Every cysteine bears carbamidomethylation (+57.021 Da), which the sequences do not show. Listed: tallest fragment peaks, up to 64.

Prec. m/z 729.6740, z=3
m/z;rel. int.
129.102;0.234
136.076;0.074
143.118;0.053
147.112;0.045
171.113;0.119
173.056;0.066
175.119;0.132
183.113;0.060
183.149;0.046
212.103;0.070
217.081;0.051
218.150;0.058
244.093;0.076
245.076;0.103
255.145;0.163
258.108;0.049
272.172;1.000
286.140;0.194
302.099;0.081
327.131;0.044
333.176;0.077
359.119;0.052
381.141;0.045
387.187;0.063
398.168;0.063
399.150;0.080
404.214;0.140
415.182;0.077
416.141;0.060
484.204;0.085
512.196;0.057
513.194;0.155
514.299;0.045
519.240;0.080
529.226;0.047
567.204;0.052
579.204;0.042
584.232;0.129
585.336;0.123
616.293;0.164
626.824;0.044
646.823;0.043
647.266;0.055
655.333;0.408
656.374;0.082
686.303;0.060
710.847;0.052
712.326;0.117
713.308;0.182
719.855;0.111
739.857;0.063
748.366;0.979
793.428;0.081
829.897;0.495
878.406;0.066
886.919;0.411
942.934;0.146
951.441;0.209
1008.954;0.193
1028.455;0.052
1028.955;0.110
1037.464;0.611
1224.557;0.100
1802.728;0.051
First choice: IGDENYGEGSSREHAALEPR
P(correct): 0.99
Other contenders: nothing close
Elemental formula: C90H139N29O35; Bonds covered: 15 of 19; Protein's organism: Homo sapiens
Fragment matches: y1 175.119; y2 272.172; y4 514.299; y5 585.336; y6 656.374; y7 793.428; y11++ 626.824; y12++ 655.333; y13++ 719.855; y14++ 748.366; y15++ 829.897; y16++ 886.919; y17++ 951.441; y18++ 1008.954; y19++ 1037.464; b2 171.113; b3 286.140; b4 415.182; b5 529.226; y2-NH3 255.145; y12-NH3++ 646.823; y13-H2O++ 710.847; y14-NH3++ 739.857; y16-NH3++ 878.406; y17-NH3++ 942.934; y19-H2O++ 1028.455; y19-NH3++ 1028.955; b5-NH3 512.196; a2 143.118; a4 387.187; internal-GD 173.056; internal-DE-CO 217.081; internal-EN 244.093; internal-DE 245.076; internal-GDE 302.099; internal-DEN 359.119; internal-GDEN 416.141; immonium Y 136.076

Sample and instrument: Species sampled: Homo sapiens. Fragmentation technique: HCD.